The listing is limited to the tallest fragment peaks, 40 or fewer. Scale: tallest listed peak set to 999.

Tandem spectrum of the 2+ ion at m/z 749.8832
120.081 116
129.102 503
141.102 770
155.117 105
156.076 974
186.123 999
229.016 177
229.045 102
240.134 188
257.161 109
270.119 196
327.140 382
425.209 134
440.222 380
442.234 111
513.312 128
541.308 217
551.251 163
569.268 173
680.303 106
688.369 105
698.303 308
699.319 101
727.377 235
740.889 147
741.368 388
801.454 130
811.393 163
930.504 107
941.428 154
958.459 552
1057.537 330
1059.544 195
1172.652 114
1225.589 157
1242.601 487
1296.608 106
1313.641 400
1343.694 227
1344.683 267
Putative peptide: [Carbamidomethyl]-KAGQVFLEELGNH
Assignment confidence: likely
Could also be: K[Carbamidomethyl]AGQVFLEELGNH (long shot)
Measured neutral mass: 1497.752 Da
Ions assigned under the best match: y1 = 156.08; y2 = 270.12; y3 = 327.14; y4 = 440.22; y5 = 569.27; y6 = 698.30; y7 = 811.39; y8 = 958.46; y9 = 1057.54; y11 = 1242.60; y12 = 1313.64; b1 = 186.12; b2 = 257.16; b4 = 442.23; b5 = 541.31; b6 = 688.37; b7 = 801.45; b8 = 930.50; b9 = 1059.54; b12 = 1343.69; y5-18 = 551.25; y6-18 = 680.30; y8-17 = 941.43; y11-17 = 1225.59; y12-17 = 1296.61; b2-17 = 240.13; b4-17 = 425.21; a5 = 513.31; prec-18^2 = 740.89; prec-17^2 = 741.37; imm(F) = 120.08

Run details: Sampled organism(s): Homo sapiens. Sample details: material: frontal cortex; clinical group: Alzheimer's disease. The protease here was Lys-N. Instrument: Orbitrap Eclipse; fragmentation: HCD.